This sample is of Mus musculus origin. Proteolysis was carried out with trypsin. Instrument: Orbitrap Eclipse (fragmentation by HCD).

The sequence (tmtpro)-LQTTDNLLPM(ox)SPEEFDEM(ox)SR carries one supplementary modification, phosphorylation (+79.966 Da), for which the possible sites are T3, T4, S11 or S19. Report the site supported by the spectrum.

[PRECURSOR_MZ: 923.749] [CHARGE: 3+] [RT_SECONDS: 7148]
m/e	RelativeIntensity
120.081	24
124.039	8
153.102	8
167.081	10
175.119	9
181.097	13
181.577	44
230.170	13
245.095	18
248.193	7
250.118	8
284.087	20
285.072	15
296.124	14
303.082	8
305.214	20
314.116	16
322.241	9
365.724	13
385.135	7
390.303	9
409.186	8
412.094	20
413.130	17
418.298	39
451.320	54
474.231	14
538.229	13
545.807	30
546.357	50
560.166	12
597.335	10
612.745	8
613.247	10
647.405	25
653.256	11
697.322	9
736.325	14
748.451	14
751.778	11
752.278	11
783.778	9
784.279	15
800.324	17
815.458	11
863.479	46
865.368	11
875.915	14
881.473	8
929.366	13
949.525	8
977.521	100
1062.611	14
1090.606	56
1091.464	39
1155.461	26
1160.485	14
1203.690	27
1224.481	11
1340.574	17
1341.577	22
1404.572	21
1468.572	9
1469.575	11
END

The modification lies on S11, hence (tmtpro)-LQTTDNLLPM(ox)S(ph)PEEFDEM(ox)SR. The modification must be on S11, not on T4, to fit b5 at 863.479, b6 at 977.521 and b7 at 1090.606. b5 at 863.479, b6 at 977.521 and b7 at 1090.606 can be matched with the modification on S11, but not with it on T3. The evidence from y6 at 800.324, y7 at 929.366 and y9 at 1155.461 fits S11 and not S19.

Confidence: 99%
Peaks accounted for:
977.521  b6
1090.606  b7
546.357  b2
863.479  b5
418.298  b1
1091.464  y9-CH4SO
1203.690  b8
1155.461  y9
647.405  b3
120.081  imm(F)
412.094  int PM(ox)S(ph)
305.214  tag ion
245.095  int PM(ox)
800.324  y6
784.279  y12++ 13C
474.231  y4-CH4SO
736.325  y6-CH4SO
748.451  b4
1062.611  a7
929.366  y7
538.229  y4
752.278  y12-CH4SO++ 13C
865.368  y7-CH4SO
1469.575  y12-H3PO4 13C
653.256  y5
751.778  y12-CH4SO++
1224.481  y10-H3PO4
613.247  y10-H3PO4++ 13C
175.119  y1
783.778  y12++
390.303  a1
1468.572  y12-H3PO4
612.745  y10-H3PO4++
949.525  a6
409.186  y3